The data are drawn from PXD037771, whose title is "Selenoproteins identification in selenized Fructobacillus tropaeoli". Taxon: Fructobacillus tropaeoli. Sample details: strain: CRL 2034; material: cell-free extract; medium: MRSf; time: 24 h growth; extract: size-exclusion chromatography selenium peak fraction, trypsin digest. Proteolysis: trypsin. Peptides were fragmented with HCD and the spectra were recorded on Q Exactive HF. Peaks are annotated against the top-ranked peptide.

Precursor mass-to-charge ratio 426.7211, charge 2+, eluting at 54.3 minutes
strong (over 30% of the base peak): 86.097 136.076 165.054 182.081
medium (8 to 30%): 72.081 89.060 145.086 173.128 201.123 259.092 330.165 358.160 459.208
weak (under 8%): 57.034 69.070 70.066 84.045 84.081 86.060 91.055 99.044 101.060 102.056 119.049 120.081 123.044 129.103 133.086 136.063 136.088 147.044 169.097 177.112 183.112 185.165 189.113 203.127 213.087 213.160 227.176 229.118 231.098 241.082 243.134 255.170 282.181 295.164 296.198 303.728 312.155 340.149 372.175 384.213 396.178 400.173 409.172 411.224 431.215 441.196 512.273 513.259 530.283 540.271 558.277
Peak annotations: 182.08 = y1 +Y, 295.16 = y2 +I, 201.12 = b2 +SL, 330.17 = b3 +E, 459.21 = b4 +E, 558.28 = b5 +V, 183.11 = b2-18, 312.16 = b3-18, 441.20 = b4-18, 540.27 = b5-18, 173.13 = a2, 431.22 = a4, 530.28 = a5, 185.17 = int. VI-28, 213.16 = int. VI, 229.12 = int. EV, 231.10 = int. EE-28, 241.08 = int. EE-18, 243.13 = int. LE, 259.09 = int. EE, 340.15 = int. EEV-18, 358.16 = int. EEV, 372.18 = int. LEE, 72.08 = immonium V, 84.05 = immonium E-18, 86.10 = immonium L/I, 102.06 = immonium E, 136.08 = immonium Y
Best hit: SLEEVIY [95%]
Chemical formula: C39H61N7O14
Theoretical neutral mass: 851.4276 Da
Error: -0.0 ppm
Share of listed intensity explained: 71%
Taxon: Fructobacillus tropaeoli
Peptide ends: one end was not made by the enzyme
Order not fixed by the main ion series: S1-L2